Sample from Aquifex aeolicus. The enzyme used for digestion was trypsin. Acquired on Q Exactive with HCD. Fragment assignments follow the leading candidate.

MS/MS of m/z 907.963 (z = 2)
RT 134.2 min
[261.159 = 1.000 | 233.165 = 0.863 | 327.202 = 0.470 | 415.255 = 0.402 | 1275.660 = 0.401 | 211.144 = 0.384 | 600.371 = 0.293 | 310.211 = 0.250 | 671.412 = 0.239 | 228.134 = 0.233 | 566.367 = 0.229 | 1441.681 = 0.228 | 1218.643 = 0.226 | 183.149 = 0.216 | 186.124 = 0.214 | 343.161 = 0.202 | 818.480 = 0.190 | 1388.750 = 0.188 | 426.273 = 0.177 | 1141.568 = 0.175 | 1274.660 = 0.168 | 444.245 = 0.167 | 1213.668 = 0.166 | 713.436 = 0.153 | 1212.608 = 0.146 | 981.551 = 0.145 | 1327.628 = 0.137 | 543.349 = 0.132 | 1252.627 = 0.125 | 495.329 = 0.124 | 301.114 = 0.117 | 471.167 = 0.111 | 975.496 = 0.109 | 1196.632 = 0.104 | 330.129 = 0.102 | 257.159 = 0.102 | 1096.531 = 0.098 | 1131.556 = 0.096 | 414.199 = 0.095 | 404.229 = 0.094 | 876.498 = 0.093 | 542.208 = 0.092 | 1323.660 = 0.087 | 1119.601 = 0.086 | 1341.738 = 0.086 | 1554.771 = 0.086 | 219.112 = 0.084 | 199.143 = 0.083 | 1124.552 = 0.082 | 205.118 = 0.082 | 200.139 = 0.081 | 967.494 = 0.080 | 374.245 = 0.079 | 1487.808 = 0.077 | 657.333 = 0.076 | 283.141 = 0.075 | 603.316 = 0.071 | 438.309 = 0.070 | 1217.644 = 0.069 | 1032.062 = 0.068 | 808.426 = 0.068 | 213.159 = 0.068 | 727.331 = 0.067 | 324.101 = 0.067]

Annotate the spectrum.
[(205.118, "y2 +VS"), (415.255, "y4 +PL"), (543.349, "y5 +K"), (600.371, "y6 +G"), (671.412, "y7 +A"), (818.480, "y8 +F"), (981.551, "y9 +Y"), (1141.568, "y10 +C(+57.02)"), (1212.608, "y11 +A"), (1327.628, "y12 +D"), (1441.681, "y13 +N"), (1554.771, "y14 +I"), (261.159, "b2 +FL"), (374.245, "b3 +I"), (603.316, "b5 +ND"), (1124.552, "y10-17"), (657.333, "b6-17"), (233.165, "a2"), (183.149, "PL-28 internal"), (186.124, "GK internal"), (200.139, "IN-28 internal"), (211.144, "PL internal"), (213.159, "LV internal"), (219.112, "FA internal"), (228.134, "IN internal"), (257.159, "AGK internal"), (301.114, "NDA internal"), (310.211, "PLV internal"), (324.101, "C(+57.02)Y internal"), (343.161, "IND internal"), (404.229, "FAGK internal"), (414.199, "INDA internal"), (438.309, "KPLV internal"), (471.167, "C(+57.02)YF internal"), (542.208, "AC(+57.02)YF internal")]

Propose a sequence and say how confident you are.
FLINDAC(+57.02)YFAGKPLVS - confident, 99%

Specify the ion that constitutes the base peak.
The peak at m/z 261.159 is the ion b2, which here means the first 2 residues (FL), charge 1+.

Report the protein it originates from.
Molybdopterin-synthase adenylyltransferase (moeB, O67348), residues 136 to 151.